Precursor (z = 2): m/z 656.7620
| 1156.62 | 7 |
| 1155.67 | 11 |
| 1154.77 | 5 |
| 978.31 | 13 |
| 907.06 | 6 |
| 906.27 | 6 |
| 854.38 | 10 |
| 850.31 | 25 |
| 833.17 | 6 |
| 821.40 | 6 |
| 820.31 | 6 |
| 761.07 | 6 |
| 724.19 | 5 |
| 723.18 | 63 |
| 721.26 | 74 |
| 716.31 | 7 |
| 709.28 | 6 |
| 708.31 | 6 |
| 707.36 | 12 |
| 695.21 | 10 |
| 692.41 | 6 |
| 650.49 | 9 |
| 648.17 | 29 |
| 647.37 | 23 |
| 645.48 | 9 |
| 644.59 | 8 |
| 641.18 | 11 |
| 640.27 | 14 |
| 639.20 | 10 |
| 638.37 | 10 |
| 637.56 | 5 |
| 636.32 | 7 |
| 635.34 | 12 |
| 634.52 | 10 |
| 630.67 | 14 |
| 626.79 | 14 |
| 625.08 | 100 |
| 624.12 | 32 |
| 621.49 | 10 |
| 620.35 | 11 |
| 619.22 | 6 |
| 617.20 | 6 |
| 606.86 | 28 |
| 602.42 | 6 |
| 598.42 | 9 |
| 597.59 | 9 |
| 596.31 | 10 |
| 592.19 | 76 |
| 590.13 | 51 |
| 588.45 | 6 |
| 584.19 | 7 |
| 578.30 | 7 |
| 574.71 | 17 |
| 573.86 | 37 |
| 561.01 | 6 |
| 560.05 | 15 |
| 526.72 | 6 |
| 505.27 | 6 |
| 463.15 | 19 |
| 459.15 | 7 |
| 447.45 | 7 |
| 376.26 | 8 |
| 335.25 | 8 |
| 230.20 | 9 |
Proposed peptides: {"VC(cam)QAMMEQGC(cam)V": "99%"}
Mods: carbamidomethylation on C2 and carbamidomethylation on C10 | Monoisotopic mass: 1311.5080 Da | Error: +1.1 ppm | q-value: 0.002 | Taxon: Paratrimastix pyriformis | Residues whose order the peaks leave open: V1-A4, G9-V11
Peak assignments:
- 459.15: b(4)
- 463.15: y(4)
- 590.13: b(5)
- 592.19: y(5)
- 721.26: b(6)
- 723.18: y(6)
- 724.19: y(6) isotope
- 833.17: b(7)-17
- 850.31: b(7)
- 854.38: y(7)
- 978.31: b(8)

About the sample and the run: The sample derives from Paratrimastix pyriformis. Sample conditions: material: cells; tmt channels: differential centrifugation subcellular fractions (LOPIT). Digestion: trypsin. Fragmentation was carried out by CID, with Orbitrap Fusion as the instrument. Fragment masses are of low resolution, good to about 0.5 m/z.